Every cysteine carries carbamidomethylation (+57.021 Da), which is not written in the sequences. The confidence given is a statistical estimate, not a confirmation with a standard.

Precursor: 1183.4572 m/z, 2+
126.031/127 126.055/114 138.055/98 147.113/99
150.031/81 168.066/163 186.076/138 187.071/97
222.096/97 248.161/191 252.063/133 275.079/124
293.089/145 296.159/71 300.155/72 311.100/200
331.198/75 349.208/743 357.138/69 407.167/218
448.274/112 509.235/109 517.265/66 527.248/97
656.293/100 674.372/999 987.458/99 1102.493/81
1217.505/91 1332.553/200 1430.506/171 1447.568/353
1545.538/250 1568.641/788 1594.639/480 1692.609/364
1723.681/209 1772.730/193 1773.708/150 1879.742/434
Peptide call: GESTGLEFDDDDDS(ph)EPEVTTK (confidence 0.99)
PTMs: phosphorylation on S14
Molecular formula: C93H141N22O48P
Theoretical neutral mass: 2364.9006 Da
Error: -0.3 ppm
Matched intensity: 59%
From protein: Uncharacterized protein (A0A913WWE5)
Location: 2793-2813
Protein's organism: Exaiptasia diaphana
Neutral mass: 2364.900 Da
Residues the ladder does not order: G1-E2, S3-E7, D10-E15, P16-E17
Ion assignments: {"y1 +K": 147.113, "y2 +T": 248.161, "y3 +T": 349.208, "y4 +V": 448.274, "y6 +PE": 674.372, "y12": 1430.506, "y13 +D": 1545.538, "y14 +F": 1692.609, "b2 +GE": 187.071, "y3-H2O": 331.198, "y9-H3PO4": 987.458, "y10-H3PO4": 1102.493, "y11-H3PO4": 1217.505, "y12-H3PO4": 1332.553, "y13-H3PO4": 1447.568, "y14-H3PO4": 1594.639, "y15-H3PO4": 1723.681, "b4-H2O": 357.138, "b6-H2O": 527.248, "b7-H2O": 656.293, "GLE internal": 300.155}

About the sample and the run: The sample comes from Exaiptasia diaphana. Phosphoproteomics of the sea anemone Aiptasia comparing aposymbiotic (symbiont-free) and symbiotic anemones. Experimental condition: material: whole anemones; extract: TiO2 phosphopeptide enrichment after high pH fractionation. The peptides come from proteins digested with trypsin. Fragments with a clear isotope pattern were recalculated as singly charged ions.